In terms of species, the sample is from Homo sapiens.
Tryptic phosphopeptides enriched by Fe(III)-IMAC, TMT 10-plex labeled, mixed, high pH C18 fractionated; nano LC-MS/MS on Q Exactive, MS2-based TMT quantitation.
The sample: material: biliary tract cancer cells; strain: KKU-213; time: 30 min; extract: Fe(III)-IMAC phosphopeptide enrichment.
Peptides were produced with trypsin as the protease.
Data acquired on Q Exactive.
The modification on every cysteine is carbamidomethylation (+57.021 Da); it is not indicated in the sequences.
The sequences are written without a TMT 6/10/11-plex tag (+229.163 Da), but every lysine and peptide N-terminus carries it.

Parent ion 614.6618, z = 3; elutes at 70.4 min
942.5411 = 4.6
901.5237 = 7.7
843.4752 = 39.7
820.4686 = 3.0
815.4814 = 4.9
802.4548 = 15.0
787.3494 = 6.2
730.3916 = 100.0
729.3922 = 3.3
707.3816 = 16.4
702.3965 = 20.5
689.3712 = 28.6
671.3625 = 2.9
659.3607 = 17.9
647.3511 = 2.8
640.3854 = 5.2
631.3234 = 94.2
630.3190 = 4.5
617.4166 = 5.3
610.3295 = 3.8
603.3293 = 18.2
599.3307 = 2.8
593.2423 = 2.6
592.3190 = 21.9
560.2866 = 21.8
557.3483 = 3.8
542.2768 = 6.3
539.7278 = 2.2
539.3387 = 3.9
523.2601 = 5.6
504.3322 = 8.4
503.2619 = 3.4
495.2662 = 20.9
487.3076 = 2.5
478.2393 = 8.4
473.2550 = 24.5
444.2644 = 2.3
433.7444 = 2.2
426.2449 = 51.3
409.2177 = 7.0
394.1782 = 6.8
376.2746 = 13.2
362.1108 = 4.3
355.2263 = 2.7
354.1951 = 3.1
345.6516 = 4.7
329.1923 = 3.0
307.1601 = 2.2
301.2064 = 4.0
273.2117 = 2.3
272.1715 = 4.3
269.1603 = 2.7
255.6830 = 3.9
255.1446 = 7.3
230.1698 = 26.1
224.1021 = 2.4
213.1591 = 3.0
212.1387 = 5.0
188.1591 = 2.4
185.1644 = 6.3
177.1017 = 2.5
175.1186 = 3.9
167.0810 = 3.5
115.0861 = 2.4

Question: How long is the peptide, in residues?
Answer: 16 residues long.

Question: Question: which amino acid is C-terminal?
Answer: R, arginine.

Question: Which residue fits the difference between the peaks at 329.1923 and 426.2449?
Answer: Observed difference: 97.0526. Matching residue: proline (P). Residue mass: 97.0528.

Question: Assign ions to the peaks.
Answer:
175.1186 → y1
185.1644 → int VL-CO
213.1591 → int VL
230.1698 → whole tag
255.1446 → y2-NH3
272.1715 → y2
273.2117 → a1
301.2064 → b1
329.1923 → y3
345.6516 → y6 2+
362.1108 → int PPS[Phospho]
394.1782 → y7 2+
409.2177 → y4-NH3
426.2449 → y4
473.2550 → b3
495.2662 → y5-H3PO4
542.2768 → b4-H2O
560.2866 → b4
592.3190 → y6-H3PO4
593.2423 → y5
603.3293 → a5
631.3234 → b5
689.3712 → y7-H3PO4
702.3965 → a6
730.3916 → b6
787.3494 → y7
802.4548 → y8-H3PO4
815.4814 → a7
843.4752 → b7
901.5237 → y9-H3PO4
942.5411 → b8

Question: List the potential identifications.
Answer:
* AGDSAVLVLPPS[Phospho]PGPR, 0.99

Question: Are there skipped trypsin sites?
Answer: None were missed.